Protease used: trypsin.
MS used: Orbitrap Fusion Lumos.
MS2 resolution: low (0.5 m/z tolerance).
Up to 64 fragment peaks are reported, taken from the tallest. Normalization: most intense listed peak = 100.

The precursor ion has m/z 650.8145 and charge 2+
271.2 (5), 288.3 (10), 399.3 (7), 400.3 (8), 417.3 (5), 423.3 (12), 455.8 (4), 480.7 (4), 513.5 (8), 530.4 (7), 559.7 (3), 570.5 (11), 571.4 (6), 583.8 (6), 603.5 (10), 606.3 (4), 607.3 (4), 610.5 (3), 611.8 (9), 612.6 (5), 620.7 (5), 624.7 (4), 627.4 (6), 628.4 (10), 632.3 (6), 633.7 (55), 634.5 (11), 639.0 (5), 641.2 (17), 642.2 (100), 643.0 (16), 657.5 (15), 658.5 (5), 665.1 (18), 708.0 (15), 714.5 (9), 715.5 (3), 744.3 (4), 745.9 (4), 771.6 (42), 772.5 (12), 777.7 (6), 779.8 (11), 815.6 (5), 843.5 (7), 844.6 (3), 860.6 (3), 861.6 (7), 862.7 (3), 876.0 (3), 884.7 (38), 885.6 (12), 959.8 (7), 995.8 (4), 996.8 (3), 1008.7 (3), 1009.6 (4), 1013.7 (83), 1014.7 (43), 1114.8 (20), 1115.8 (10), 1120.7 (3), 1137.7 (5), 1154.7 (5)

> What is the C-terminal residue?
Lysine, symbol K.

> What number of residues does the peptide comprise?
The peptide has 10 residues.

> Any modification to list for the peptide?
None to report.

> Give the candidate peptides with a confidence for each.
WTELNSFFEK [very high]

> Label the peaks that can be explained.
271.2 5 none
288.3 10 b2
399.3 7 b3-H2O
400.3 8 none
417.3 5 b3
423.3 12 y3
455.8 4 none
480.7 4 none
513.5 8 none
530.4 7 b4
559.7 3 none
570.5 11 y4
571.4 6 none
583.8 6 none
603.5 10 none
606.3 4 none
607.3 4 none
610.5 3 none
611.8 9 none
612.6 5 none
620.7 5 none
624.7 4 none
627.4 6 b5-NH3
628.4 10 none
632.3 6 none
633.7 55 none
634.5 11 none
639.0 5 none
641.2 17 none
642.2 100 prec-H2O^2+
643.0 16 none
657.5 15 y5
658.5 5 y5 isotope
665.1 18 none
708.0 15 none
714.5 9 b6-NH3
715.5 3 b6-NH3 isotope
744.3 4 none
745.9 4 none
771.6 42 y6
772.5 12 y6 isotope
777.7 6 none
779.8 11 none
815.6 5 none
843.5 7 none
844.6 3 none
860.6 3 b7-H2O
861.6 7 b7-NH3
862.7 3 b7-NH3 isotope
876.0 3 none
884.7 38 y7
885.6 12 y7 isotope
959.8 7 none
995.8 4 y8-H2O
996.8 3 none
1008.7 3 b8-NH3
1009.6 4 none
1013.7 83 y8
1014.7 43 y8 isotope
1114.8 20 y9
1115.8 10 y9 isotope
1120.7 3 none
1137.7 5 b9-NH3
1154.7 5 b9

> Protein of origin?
Beta-glucuronidase C-terminal domain-containing protein (SELMODRAFT_105931, D8S0W9), residues 112 to 121.

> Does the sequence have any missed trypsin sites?
No missed cleavages.

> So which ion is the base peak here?
Ion prec-H2O^2+ is the peak at m/z 642.2: the whole peptide after loss of water.